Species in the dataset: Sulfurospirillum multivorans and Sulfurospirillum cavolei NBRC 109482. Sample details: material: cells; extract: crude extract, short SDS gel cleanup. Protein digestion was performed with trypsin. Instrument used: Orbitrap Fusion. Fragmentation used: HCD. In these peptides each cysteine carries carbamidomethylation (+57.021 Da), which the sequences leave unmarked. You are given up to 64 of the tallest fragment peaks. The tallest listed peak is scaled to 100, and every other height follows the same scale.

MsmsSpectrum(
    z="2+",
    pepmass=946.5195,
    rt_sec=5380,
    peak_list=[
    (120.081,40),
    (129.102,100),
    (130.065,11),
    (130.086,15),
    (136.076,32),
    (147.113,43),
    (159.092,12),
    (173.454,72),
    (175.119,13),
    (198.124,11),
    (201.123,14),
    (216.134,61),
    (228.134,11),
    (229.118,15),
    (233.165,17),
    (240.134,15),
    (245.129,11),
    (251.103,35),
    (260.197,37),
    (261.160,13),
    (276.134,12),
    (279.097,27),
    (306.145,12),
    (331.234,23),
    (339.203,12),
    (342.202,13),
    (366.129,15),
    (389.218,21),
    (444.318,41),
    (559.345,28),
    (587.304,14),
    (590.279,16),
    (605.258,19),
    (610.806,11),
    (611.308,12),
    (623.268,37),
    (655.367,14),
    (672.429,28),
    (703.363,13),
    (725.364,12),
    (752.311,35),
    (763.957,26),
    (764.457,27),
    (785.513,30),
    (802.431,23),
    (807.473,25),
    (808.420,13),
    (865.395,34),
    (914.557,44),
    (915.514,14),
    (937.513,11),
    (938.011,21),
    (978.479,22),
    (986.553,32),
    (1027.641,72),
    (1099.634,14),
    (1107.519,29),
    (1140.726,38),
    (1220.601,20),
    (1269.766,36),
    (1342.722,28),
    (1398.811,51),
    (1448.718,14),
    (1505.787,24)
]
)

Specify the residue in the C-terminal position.
The residue is lysine (K).

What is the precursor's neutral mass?
1891.024 Da = 2 × (m/z − 1.00728).

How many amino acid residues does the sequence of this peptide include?
The peptide is 16 residues long.

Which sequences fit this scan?
DYSKEEILEIIDLAIK (99%)

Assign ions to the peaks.
129.102 (y1-H2O) | 130.086 (y1-NH3) | 136.076 (Imm-Y) | 147.113 (y1) | 198.124 (int(SK-H2O)) | 201.123 (int(ID-CO)) | 216.134 (int(SK)) | 229.118 (int(ID)) | 251.103 (a2) | 260.197 (y2) | 279.097 (b2) | 331.234 (y3) | 342.202 (int(IID)) | 366.129 (b3) | 444.318 (y4) | 559.345 (y5) | 605.258 (b5-H2O) | 610.806 (b10++) | 611.308 (b10++ 13C) | 623.268 (b5) | 672.429 (y6) | 752.311 (b6) | 763.957 (y13++) | 764.457 (y13++ 13C) | 785.513 (y7) | 807.473 (y14++) | 865.395 (b7) | 914.557 (y8) | 937.513 (precursor-H2O++) | 938.011 (precursor-NH3++) | 978.479 (b8) | 1027.641 (y9) | 1107.519 (b9) | 1140.726 (y10) | 1220.601 (b10) | 1269.766 (y11) | 1398.811 (y12) | 1448.718 (b12)
Apparently also in the isolation window: IFQYGDAIAIVLAENEK (2+), giving 261.160 (b2) | 389.218 (b3) | 590.279 (y5) | 703.363 (y6) | 802.431 (y7) | 915.514 (y8) | 986.553 (y9) | 1099.634 (y10) | 1342.722 (y13) | 1505.787 (y14)